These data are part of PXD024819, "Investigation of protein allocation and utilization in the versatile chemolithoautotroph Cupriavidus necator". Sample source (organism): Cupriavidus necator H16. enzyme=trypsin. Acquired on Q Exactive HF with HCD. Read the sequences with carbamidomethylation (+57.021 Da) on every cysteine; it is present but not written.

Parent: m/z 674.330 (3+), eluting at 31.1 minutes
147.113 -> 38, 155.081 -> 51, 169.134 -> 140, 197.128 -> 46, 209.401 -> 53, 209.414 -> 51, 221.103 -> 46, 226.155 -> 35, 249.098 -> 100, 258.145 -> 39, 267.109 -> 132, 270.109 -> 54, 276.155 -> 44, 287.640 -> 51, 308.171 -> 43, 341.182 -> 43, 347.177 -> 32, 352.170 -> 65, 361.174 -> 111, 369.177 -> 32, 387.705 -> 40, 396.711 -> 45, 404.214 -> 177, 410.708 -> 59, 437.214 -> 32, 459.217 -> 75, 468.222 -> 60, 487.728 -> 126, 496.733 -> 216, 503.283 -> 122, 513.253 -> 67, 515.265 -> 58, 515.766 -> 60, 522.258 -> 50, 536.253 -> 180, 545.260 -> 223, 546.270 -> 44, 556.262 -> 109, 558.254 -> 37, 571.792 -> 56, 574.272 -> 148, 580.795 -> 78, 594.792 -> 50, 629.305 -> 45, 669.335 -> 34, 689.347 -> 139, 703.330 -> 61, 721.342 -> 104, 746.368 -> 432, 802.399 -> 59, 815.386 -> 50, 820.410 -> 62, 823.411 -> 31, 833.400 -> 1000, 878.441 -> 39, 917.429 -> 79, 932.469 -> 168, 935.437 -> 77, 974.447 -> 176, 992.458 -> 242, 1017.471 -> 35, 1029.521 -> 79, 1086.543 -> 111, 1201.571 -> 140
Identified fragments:
y1	147.113
int. GP	155.081
int. PV-CO	169.134
int. PV	197.128
b2-H2O	249.098
y2-H2O	258.145
b2	267.109
int. DGP	270.109
y2	276.155
b5^2+	287.640
int. HGL	308.171
int. GPVS	341.182
b6-H2O^2+	352.170
b6^2+	361.174
int. VDGP	369.177
y4	404.214
b7^2+	410.708
b4	437.214
b8-H2O^2+	459.217
b8^2+	468.222
b9-H2O^2+	487.728
b9^2+	496.733
y5	503.283
y11^2+	515.265
y11^2+ iso1	515.766
b10-H2O^2+	536.253
b10^2+	545.260
b5-H2O	556.262
b5	574.272
b11^2+	594.792
b12-H2O^2+	629.305
y7	689.347
b6-H2O	703.330
b6	721.342
y8	746.368
b7-H2O	802.399
y9-H2O	815.386
b7	820.410
y9	833.400
b8-H2O	917.429
y10	932.469
b8	935.437
b9-H2O	974.447
b9	992.458
y11	1029.521
y12	1086.543
y13	1201.571
Suggested sequence: EHGLHFVDGPVSGGEVGAEK
Match probability: 99%
PTMs: none; Chemical formula: C88H133N25O30; Theoretical neutral mass: 2019.9650 Da; Bond coverage: 15 of 19; Protein: 3-Hydroxyisobutyrate dehydrogenase (H16_B1657, Q0K0N2); Location: 111-130; Observed mass: 2019.968 Da